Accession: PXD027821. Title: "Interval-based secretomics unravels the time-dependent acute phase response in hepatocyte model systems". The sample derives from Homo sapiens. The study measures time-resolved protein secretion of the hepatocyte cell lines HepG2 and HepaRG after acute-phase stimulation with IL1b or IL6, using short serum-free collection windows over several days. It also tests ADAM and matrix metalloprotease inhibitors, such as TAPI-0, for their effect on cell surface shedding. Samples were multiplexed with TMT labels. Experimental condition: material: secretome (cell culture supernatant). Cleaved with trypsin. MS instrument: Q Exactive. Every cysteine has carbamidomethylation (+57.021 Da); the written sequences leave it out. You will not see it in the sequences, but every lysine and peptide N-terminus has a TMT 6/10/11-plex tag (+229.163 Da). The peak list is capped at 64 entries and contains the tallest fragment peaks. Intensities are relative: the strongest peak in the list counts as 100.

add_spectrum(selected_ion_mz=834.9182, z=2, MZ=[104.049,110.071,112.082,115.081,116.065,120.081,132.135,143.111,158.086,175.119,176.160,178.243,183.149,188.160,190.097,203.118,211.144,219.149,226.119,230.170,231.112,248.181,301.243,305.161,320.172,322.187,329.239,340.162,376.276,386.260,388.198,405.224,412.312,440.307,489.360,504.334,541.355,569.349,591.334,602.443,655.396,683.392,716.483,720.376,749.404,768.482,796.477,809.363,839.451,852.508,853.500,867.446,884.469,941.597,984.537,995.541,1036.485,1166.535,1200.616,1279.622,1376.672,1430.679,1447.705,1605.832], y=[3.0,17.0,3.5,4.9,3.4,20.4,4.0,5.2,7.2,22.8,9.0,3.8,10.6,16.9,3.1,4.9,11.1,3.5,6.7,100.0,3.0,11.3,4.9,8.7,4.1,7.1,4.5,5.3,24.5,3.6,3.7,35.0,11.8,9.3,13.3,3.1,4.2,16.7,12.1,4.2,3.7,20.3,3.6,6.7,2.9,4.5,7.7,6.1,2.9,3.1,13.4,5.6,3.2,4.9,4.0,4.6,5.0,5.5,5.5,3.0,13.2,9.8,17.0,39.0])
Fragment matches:
| m/z | ion |
|---|---|
| 120.081 | imm. F |
| 175.119 | y1 |
| 230.170 | tag ion |
| 305.161 | y2-NH3 |
| 322.187 | y2 |
| 405.224 | y3-CH4SO |
| 412.312 | a2 |
| 440.307 | b2 |
| 541.355 | a3 |
| 569.349 | b3 |
| 655.396 | a4 |
| 683.392 | b4 |
| 768.482 | a5 |
| 796.477 | b5 |
| 809.363 | y7-CH4SO |
| 853.500 | b6 |
| 984.537 | b7 |
| 1036.485 | y9-CH4SO |
| 1200.616 | b9 |
Match: PLENLGMTDM[Oxidation]FR (0.99)
Modified residues: oxidation on M10
Molecular formula: C69[13C]4H118N17[15N]O22S2
Calculated mass: 1667.8214 Da
Error: +0.3 ppm
Explained intensity: 47%
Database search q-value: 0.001
Protein's organism: Homo sapiens
Precursor neutral mass: 1667.822 Da